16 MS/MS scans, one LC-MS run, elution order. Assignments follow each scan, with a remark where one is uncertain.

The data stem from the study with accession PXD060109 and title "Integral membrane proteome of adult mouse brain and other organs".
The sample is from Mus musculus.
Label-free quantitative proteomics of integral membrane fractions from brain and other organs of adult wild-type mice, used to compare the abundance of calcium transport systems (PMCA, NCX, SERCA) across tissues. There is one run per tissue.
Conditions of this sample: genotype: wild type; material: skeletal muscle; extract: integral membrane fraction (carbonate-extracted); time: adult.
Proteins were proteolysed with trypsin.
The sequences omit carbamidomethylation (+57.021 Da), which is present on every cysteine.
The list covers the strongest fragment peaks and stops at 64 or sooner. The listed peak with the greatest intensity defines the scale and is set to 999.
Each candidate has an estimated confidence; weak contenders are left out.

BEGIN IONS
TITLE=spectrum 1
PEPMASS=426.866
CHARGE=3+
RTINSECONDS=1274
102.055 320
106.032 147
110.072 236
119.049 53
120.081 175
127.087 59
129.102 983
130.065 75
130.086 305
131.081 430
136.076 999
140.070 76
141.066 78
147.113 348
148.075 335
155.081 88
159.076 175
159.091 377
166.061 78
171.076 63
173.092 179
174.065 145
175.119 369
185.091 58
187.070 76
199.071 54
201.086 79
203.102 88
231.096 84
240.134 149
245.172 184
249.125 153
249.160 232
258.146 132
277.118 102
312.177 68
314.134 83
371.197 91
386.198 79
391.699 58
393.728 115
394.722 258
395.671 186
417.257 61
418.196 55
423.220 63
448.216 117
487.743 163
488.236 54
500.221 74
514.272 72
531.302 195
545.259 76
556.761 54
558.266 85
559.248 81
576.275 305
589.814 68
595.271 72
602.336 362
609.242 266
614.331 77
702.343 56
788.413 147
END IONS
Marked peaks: nothing assigned
Putative peptide: unknown

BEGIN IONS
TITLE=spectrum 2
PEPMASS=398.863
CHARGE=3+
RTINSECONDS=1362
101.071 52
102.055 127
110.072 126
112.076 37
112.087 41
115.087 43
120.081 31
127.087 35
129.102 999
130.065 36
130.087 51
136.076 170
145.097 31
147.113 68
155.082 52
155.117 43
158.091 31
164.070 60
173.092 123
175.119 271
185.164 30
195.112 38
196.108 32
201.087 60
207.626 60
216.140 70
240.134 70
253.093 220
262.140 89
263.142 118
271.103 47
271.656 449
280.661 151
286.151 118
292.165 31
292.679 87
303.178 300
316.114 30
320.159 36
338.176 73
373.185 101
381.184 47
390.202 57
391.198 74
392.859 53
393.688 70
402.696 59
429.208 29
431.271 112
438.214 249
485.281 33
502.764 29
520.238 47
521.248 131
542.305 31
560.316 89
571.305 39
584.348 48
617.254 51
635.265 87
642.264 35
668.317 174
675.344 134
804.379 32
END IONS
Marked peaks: 147.113: y1 +K; 158.091: b3^2 +RSA; 542.305: b5 +QV; 271.656: b5^2; 393.688: b7^2 +DE; 129.102: y1-H2O; 130.087: y1-NH3; 391.198: y3-H2O; 520.238: y4-H2O; 635.265: y5-H2O; 263.142: b5-NH3^2; 392.859: prec-H2O^3; 101.071: imm(Q); 102.055: imm(E); 112.087: imm(R-NH3); 120.081: imm(F)
Putative peptide: RSAQVDEDFK
Probability correct: 0.45
Close rivals: n/a

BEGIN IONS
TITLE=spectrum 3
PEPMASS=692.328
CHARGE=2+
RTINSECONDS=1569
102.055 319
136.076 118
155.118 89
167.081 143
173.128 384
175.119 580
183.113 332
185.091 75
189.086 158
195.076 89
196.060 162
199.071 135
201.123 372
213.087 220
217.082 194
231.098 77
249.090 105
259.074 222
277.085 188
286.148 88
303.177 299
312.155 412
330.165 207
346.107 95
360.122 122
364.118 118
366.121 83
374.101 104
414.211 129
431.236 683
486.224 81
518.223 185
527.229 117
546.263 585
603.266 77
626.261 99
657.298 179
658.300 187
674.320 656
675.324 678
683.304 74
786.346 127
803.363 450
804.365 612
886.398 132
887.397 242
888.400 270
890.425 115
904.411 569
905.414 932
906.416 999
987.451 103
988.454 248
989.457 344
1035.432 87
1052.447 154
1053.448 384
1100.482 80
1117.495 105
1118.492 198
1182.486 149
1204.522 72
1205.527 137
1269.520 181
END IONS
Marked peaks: nothing assigned
Putative peptide: unidentified
Some peaks fit a peptide that may have been co-isolated: LSEM[Oxidation]TEQDQQR/2 at m/z 690.81, with 175.119: y1; 201.123: b2; 303.177: y2; 330.165: b3; 431.236: y3; 546.263: y4; 674.320: y5; 803.363: y6; 904.411: y7

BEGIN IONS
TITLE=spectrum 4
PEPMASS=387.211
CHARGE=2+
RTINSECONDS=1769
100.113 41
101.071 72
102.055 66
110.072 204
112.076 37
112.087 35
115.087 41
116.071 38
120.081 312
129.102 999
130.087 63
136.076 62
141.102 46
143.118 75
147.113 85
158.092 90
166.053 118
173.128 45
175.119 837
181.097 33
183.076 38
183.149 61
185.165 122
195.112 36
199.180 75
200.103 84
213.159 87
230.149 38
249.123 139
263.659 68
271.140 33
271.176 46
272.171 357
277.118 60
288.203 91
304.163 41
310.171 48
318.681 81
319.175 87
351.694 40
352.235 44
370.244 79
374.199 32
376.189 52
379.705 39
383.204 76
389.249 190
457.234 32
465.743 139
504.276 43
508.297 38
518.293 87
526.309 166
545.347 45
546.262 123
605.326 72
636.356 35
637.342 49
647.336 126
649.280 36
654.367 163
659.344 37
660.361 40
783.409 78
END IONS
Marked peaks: 175.119: y1 +R; 304.163: y2 +E; 504.276: y4 +IS; 605.326: y5 +T; 351.694: y6^2 +P; 158.092: y1-NH3; 141.102: a2; 102.055: imm(E); 112.087: imm(R-NH3)
Putative peptide: APTISER
Probability correct: 0.80
Close rivals: SPAETLR 0.05
Different peptides fit this precursor.

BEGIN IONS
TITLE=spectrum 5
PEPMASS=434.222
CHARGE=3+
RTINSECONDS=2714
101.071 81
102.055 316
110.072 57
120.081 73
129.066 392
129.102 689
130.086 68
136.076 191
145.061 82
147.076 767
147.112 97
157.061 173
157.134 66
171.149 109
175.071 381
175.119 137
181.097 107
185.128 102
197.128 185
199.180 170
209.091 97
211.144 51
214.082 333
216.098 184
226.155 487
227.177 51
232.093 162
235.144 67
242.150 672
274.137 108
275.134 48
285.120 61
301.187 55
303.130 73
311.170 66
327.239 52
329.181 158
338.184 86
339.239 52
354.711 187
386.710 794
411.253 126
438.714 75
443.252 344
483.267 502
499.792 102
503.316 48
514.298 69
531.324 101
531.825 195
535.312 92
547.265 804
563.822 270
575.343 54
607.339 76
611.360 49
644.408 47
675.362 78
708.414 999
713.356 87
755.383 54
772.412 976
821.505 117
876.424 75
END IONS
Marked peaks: 147.112: y1 +K; 713.356: y6; 876.424: y7 +Y; 438.714: y7^2; 129.102: y1-H2O; 130.086: y1-NH3; 209.091: b2-H2O; 102.055: a1; 110.072: imm(H); 136.076: imm(Y)
Putative peptide: EPVVYDTHVNK
Probability correct: 0.40
Close rivals: n/a
Apparently also in the isolation window: SSGALLPKPQM[Oxidation]R/3 at m/z 434.24, with 175.071: b2; 175.119: y1; 232.093: b3; 303.130: b4; 547.265: y4; 675.362: y5; 772.412: y6

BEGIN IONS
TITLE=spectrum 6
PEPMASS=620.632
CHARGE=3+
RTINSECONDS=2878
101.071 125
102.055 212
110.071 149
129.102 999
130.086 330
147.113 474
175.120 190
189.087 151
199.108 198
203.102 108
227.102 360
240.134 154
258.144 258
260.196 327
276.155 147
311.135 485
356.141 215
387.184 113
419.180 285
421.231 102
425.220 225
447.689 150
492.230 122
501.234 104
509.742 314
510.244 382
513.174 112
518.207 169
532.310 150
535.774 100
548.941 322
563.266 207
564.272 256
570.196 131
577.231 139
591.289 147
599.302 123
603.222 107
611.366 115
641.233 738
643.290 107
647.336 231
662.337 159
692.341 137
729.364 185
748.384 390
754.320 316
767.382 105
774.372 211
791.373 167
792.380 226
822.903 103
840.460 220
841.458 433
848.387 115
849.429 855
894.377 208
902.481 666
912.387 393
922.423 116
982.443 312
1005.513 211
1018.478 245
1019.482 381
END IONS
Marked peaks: nothing assigned
Putative peptide: none found
Some peaks fit a peptide that may have been co-isolated: KRPEVTEPEEVASEEK/3 at m/z 619.65, with 147.113: y1; 276.155: y2; 492.230: y4; 563.266: y5; 662.337: y6; 791.373: y7; 840.460: b7

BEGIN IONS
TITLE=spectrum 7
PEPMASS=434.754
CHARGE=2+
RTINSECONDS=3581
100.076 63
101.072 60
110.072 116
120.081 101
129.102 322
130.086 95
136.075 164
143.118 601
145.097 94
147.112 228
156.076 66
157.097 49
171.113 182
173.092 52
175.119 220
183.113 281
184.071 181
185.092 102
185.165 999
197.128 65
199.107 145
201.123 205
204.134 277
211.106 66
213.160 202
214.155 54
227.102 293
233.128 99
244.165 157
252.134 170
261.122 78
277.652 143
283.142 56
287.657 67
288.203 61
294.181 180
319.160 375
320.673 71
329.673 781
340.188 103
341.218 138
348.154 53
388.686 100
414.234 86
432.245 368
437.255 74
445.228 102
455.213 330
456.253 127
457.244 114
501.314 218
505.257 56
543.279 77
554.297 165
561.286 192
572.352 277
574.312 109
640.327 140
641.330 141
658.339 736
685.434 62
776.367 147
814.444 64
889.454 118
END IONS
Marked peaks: nothing assigned
Putative peptide: none found

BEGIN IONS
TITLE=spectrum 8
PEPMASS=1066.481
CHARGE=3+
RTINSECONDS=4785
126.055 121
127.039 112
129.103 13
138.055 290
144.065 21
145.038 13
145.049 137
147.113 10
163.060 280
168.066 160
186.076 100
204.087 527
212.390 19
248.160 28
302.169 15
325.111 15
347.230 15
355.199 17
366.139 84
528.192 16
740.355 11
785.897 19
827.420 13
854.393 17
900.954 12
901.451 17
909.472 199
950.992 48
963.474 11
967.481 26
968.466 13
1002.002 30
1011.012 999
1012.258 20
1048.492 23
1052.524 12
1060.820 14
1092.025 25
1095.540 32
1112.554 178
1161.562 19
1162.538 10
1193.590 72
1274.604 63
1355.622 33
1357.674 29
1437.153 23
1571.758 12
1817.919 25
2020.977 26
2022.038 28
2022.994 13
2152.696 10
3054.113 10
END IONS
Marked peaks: nothing assigned
Putative peptide: no reliable match

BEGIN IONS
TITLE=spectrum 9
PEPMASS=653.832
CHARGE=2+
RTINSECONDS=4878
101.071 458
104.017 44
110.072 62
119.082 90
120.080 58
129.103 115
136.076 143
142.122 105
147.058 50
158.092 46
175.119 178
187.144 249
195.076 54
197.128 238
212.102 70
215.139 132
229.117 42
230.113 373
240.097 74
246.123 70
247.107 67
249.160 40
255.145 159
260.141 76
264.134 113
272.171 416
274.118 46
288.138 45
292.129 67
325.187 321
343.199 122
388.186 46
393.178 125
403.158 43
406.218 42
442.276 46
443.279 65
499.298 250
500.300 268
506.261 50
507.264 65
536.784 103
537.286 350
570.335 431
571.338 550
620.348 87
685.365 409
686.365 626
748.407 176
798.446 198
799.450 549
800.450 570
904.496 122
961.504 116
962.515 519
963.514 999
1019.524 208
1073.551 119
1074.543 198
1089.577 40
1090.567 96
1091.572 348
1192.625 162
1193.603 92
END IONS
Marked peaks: nothing assigned
Putative peptide: unassigned
Some peaks fit a peptide that may have been co-isolated: ITQYLDAGGIPR/2 at m/z 652.35, with 175.119: y1; 215.139: b2; 272.171: y2; 343.199: b3; 442.276: y4; 499.298: y5; 506.261: b4; 570.335: y6; 685.365: y7; 798.446: y8; 961.504: y9

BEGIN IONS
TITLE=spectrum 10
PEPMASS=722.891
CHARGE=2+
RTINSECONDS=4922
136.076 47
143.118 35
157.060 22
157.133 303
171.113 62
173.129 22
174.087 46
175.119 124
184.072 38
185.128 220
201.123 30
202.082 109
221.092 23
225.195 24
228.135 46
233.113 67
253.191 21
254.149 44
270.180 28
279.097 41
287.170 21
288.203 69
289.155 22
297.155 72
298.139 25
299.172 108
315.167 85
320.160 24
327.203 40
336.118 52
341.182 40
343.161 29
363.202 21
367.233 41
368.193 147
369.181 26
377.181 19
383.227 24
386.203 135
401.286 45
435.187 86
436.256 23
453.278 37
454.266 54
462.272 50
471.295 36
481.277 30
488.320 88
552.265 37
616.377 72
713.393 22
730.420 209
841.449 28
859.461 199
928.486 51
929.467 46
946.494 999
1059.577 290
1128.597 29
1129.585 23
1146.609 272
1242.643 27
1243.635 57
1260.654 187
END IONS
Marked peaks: nothing assigned
Putative peptide: no peptide assigned

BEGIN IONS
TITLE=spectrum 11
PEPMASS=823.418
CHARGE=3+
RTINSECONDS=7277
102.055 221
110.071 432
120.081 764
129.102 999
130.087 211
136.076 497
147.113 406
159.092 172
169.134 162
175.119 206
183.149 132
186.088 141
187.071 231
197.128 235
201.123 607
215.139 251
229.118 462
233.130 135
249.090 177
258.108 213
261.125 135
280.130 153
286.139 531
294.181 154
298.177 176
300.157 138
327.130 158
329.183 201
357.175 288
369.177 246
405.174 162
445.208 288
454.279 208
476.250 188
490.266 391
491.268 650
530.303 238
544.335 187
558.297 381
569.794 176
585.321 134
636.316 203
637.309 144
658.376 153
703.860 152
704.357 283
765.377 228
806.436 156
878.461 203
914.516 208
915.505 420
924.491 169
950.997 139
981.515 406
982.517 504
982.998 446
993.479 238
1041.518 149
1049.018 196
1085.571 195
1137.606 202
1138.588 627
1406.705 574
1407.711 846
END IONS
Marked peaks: nothing assigned
Putative peptide: unidentified

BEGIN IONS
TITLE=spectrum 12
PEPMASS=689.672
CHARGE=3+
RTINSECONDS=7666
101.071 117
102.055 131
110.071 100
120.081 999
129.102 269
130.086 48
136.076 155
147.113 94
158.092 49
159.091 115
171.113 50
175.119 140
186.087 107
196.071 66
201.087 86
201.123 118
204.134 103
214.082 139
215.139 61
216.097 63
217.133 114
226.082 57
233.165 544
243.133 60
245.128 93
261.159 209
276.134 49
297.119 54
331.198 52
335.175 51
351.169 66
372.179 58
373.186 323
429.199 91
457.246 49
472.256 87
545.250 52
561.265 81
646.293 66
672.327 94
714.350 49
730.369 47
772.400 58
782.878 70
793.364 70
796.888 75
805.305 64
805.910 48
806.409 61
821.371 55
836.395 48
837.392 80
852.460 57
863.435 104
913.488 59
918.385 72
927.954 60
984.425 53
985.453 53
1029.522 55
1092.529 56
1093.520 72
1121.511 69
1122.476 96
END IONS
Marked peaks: nothing assigned
Putative peptide: unknown

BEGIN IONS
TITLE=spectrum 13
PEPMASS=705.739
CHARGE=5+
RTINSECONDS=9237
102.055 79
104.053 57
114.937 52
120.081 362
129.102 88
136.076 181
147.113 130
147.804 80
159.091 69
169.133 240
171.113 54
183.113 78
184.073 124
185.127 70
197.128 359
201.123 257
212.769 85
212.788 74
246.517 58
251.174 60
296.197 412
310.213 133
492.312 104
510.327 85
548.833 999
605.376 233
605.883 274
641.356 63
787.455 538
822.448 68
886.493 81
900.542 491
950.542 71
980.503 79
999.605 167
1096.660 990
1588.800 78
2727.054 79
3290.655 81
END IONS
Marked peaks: nothing assigned
Putative peptide: not identified

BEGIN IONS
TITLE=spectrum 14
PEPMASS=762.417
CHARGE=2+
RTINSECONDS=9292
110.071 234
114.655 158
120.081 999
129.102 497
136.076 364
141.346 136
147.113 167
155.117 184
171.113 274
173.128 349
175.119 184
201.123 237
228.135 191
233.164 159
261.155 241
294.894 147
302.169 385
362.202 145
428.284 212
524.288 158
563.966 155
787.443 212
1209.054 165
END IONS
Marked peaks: nothing assigned
Putative peptide: unassigned

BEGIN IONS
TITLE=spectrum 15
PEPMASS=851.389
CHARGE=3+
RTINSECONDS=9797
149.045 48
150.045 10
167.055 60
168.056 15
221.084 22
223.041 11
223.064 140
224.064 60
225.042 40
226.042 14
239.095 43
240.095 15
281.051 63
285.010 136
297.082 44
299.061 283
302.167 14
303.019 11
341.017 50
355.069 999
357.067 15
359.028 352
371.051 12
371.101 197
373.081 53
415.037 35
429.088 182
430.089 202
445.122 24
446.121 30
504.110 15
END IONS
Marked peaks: nothing assigned
Putative peptide: not identified

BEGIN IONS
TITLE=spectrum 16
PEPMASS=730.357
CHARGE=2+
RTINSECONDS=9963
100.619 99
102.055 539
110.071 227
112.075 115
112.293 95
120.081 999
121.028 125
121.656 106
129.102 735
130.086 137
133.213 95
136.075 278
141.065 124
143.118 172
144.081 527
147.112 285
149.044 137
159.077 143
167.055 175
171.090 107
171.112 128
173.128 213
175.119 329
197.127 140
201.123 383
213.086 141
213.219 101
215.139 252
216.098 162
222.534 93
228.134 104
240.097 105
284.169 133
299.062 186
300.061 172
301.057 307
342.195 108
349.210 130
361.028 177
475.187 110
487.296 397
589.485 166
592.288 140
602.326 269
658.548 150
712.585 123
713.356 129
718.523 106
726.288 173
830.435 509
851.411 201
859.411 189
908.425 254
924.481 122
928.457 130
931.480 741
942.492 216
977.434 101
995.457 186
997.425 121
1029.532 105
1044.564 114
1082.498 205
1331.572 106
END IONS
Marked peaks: nothing assigned
Putative peptide: none found